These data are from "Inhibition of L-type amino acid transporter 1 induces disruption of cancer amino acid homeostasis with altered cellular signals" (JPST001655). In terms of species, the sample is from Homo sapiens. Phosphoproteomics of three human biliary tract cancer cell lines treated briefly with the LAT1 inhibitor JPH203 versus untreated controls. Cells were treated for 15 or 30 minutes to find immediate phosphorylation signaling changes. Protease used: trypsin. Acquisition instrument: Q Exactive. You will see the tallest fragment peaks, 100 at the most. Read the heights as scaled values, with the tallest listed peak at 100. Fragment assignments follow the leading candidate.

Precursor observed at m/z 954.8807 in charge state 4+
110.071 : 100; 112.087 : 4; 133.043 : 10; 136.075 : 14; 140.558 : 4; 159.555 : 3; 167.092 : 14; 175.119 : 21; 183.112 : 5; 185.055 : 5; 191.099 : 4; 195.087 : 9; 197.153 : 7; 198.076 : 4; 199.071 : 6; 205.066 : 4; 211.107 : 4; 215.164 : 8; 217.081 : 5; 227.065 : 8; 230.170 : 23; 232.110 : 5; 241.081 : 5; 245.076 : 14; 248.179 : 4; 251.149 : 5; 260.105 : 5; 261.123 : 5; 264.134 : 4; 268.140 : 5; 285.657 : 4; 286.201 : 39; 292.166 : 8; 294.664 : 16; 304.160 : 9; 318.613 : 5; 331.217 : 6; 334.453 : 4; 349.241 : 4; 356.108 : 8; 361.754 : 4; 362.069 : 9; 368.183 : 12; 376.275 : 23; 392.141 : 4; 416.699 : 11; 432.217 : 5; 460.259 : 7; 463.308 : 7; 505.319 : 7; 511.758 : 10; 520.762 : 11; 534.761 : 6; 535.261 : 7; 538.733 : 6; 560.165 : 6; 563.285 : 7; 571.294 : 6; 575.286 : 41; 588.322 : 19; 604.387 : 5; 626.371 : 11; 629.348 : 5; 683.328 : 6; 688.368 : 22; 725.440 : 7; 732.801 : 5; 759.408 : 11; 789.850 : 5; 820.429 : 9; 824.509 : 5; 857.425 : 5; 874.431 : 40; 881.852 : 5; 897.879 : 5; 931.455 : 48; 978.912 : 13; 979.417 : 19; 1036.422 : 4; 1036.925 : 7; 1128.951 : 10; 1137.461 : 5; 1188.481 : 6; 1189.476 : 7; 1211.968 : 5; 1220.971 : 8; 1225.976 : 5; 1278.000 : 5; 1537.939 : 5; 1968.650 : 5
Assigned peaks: immonium H = 110.071 | b7 = 931.455 | b3 = 575.286 | b6 = 874.431 | cleaved tag = 230.170 | b4 = 688.368 | y1 = 175.119 | y15++ isotope = 979.417 | y4 = 588.322 | y4++ = 294.664 | internal GH-CO = 167.092 | internal ED = 245.076 | immonium Y = 136.075 | y15++ = 978.912 | y6++ = 416.699 | b5 = 759.408 | immonium C(cam) = 133.043 | y2 = 304.160 | internal GH = 195.087 | internal ED-H2O = 227.065 | y9-NH3 isotope = 1189.476 | b8++ isotope = 535.261 | b2 = 460.259 | y16++ isotope = 1036.925 | b11-H3PO4++ = 683.328 | y4-NH3 = 571.294 | internal SE-H2O = 199.071 | b8++ = 534.761 | b1 = 331.217 | y8++ = 538.733 | y9-NH3 = 1188.481 | internal C[+57.0215]V-CO = 232.110 | y11++ = 732.801 | b14-H3PO4++ = 881.852 | internal C[+57.0215]V = 260.105 | internal HL = 251.149 | internal SE = 217.081 | immonium R-NH3 = 112.087 | y4-H2O++ = 285.657 | y16++ = 1036.422
Sequence: [+229.1629]-TEDLADGHLS[+79.9663]DS[+79.9663]DDYSELC[+57.0215]VEEDEDQRER
Probability correct: 0.98
Modifications: a TMT 6/10/11-plex tag on the N-terminus, phosphorylation on S10, phosphorylation on S12 and carbamidomethylation on C19
Monoisotopic mass: 3815.4870 Da
Protein: Zinc finger protein 839 (ZNF839, A8K0R7)
Stretches of unproven order: L9-D13, Y15-L18, C19-E21, E22-D23, E24-D25, Q26-R27